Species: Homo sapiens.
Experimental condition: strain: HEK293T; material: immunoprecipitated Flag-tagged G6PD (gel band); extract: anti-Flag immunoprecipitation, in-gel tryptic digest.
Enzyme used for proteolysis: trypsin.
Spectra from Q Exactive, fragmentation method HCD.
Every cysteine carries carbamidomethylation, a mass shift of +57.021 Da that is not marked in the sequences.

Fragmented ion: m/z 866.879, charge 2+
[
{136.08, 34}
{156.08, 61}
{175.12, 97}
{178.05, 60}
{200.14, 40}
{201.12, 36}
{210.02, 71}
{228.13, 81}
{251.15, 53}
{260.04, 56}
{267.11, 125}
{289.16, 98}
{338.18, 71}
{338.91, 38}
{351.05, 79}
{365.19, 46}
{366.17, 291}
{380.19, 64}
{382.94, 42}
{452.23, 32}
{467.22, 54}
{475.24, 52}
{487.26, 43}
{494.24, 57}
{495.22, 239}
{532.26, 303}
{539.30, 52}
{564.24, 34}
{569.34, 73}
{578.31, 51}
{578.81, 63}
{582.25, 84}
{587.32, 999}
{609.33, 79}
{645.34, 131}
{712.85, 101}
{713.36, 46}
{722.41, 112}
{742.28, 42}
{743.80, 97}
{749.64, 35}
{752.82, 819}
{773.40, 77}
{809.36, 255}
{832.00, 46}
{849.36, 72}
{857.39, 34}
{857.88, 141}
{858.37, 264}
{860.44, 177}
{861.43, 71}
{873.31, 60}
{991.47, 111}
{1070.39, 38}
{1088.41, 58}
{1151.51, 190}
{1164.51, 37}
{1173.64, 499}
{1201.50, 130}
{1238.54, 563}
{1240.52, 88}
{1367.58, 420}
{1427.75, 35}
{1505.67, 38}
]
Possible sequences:
1. N[+0.9840]IHESCMSQIGWNR [confident]
Elemental formula: C71H109N23O24S2; Monoisotopic mass: 1731.7457 Da; Bonds covered: 13 of 13; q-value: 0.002; Neutral mass: 1731.743 Da
Identified fragments: 175.12 is y1 +R; 289.16 is y2 +N; 475.24 is y3 +W; 532.26 is y4 +G; 645.34 is y5 +I; 773.40 is y6 +Q; 860.44 is y7 +S; 991.47 is y8 +M; 1151.51 is y9 +C; 1238.54 is y10 +S; 1367.58 is y11 +E; 752.82 is y12++ +H; 809.36 is y13++ +I; 366.17 is b3 +N[+0.9840]IH; 495.22 is b4 +E; 582.25 is b5 +S; 742.28 is b6 +C; 873.31 is b7 +M; 1088.41 is b9 +SQ; 1201.50 is b10 +I; 743.80 is y12-H2O++; 564.24 is b5-H2O; 1070.39 is b9-H2O; 1240.52 is b11-H2O; 201.12 is a2; 338.18 is a3; 467.22 is a4; 857.88 is parent-H2O++; 858.37 is parent-NH3++; 251.15 is internal IH; 267.11 is internal HE; 380.19 is internal IHE